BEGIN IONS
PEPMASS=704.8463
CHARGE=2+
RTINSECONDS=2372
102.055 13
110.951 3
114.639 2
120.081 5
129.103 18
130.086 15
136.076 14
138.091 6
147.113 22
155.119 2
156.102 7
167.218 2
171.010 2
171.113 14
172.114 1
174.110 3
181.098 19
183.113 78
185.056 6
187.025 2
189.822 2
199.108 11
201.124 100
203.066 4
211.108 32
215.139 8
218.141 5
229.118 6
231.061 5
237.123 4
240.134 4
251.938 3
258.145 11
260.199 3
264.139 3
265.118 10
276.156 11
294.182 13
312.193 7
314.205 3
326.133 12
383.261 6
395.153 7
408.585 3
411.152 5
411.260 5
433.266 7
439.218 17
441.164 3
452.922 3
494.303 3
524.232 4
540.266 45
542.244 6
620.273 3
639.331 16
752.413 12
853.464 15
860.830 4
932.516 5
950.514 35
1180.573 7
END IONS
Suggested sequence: EVDDPTLVTYEK, firm, 99%
PTMs: none
Backbone bonds with an ion: 9 of 11
From protein: Serine/threonine protein kinase (HMPREF9195_01334, A0AA87NMB4)
Neutral mass: 1407.678 Da
Order not fixed by the main ion series: E1-V2
Assigned peaks:
102.055  a1
129.103  y1-H2O
130.086  y1-NH3
136.076  imm. Y
147.113  y1
171.113  internal-PT-CO
172.114  internal-PT-CO iso1
181.098  internal-PT-H2O
199.108  internal-PT
201.124  a2
203.066  internal-DD-CO
211.108  b2-H2O
215.139  internal-TL
229.118  b2
231.061  internal-DD
237.123  internal-TY-CO
258.145  y2-H2O
265.118  internal-TY
276.156  y2
294.182  internal-PTL-H2O
312.193  internal-PTL
314.205  internal-TLV
326.133  b3-H2O
411.260  internal-PTLV
439.218  y3
441.164  b4-H2O
540.266  y4
639.331  y5
752.413  y6
853.464  y7
932.516  y8-H2O
950.514  y8
1180.573  y10

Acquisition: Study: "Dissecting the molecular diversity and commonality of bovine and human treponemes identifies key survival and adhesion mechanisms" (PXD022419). Sample details: organism: Treponema pedis; material: cell pellet. Peptides were generated by digestion with trypsin. Analysis was carried out on Q Exactive.